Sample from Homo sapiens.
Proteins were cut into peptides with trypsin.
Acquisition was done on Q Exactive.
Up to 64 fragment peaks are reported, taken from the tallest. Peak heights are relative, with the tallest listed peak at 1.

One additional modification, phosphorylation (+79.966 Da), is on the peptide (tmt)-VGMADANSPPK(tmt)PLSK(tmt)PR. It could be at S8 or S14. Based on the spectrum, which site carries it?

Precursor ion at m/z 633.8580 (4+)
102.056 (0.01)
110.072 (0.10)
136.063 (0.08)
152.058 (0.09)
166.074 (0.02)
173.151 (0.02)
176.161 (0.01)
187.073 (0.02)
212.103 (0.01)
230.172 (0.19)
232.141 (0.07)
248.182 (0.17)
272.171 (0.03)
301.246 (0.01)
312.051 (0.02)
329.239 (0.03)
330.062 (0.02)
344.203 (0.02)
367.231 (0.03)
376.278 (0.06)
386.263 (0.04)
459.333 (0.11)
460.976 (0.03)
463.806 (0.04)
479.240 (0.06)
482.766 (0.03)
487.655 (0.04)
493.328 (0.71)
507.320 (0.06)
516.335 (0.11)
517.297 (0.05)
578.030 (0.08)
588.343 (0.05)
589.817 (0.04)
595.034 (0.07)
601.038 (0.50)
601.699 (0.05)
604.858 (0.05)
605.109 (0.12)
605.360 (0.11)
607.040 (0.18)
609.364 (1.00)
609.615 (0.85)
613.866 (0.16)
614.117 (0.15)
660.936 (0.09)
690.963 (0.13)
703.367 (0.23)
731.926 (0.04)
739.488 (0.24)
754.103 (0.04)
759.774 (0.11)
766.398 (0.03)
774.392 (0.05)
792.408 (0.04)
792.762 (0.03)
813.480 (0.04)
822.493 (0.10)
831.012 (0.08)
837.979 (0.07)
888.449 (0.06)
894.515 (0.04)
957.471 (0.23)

The modification is placed on S8, which gives (tmt)-VGMADANS(ph)PPK(tmt)PLSK(tmt)PR. The fragment evidence, y9(3+) at 493.328, y8(2+) at 690.963 and y9(2+) at 739.488, agrees with S8 but not with S14.

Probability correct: 0.99
Peak identities: 187.073 -> internal-AD | 230.172 -> intact tag | 272.171 -> y2 | 301.246 -> a1 | 329.239 -> b1 | 386.263 -> b2 | 460.976 -> y8(3+) | 463.806 -> y6(2+) | 493.328 -> y9(3+) | 517.297 -> b3 | 588.343 -> b4 | 609.364 -> precursor-H3PO4(4+) | 609.615 -> precursor-H3PO4(4+) M+1 | 690.963 -> y8(2+) | 703.367 -> b5 | 739.488 -> y9(2+) | 831.012 -> y11-H3PO4(2+) | 888.449 -> b7 | 957.471 -> b8-H3PO4